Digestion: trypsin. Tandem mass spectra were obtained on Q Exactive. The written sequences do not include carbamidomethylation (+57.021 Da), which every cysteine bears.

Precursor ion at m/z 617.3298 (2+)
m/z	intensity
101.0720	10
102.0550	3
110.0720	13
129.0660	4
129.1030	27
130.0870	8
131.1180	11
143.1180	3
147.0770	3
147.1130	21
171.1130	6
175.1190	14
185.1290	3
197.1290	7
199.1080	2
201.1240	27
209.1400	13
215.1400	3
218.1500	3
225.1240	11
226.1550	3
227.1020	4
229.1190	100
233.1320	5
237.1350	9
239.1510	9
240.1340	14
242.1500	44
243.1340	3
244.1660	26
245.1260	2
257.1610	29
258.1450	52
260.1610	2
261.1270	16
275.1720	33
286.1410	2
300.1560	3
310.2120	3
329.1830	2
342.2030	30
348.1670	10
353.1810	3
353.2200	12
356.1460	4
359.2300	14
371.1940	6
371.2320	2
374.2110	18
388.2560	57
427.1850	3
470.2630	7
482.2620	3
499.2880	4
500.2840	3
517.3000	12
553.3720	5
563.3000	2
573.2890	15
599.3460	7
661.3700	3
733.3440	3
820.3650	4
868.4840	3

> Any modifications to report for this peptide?
No.

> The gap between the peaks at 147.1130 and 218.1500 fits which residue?
The gap is 71.0370, which matches alanine (A), residue mass 71.0371.

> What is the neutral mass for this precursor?
It comes to 1232.645 Da, via (m/z − 1.00728) × 2.

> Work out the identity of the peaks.
ion	m/z
y(1) +K	147.11
y(2) +A	218.15
y(5) +PEE	573.29
y(8) +PVV	868.48
b(2) +HV	237.14
b(6)	661.37
y(1)-H2O	129.10
y(1)-NH3	130.09
y(2)-NH3	201.12
y(3)-H2O	329.18
b(3)-H2O	348.17
a(2)	209.14
E immonium	102.06
H immonium	110.07

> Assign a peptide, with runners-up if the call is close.
HVEPVVPEEAK
Match confidence: 99%

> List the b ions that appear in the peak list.
b2 and b6.

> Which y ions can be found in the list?
y1, y2, y5 and y8.

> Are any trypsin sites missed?
Count: 0.

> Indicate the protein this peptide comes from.
Exosome complex exonuclease Rrp4 (NCU04009, Q1K617), residues 285 to 295.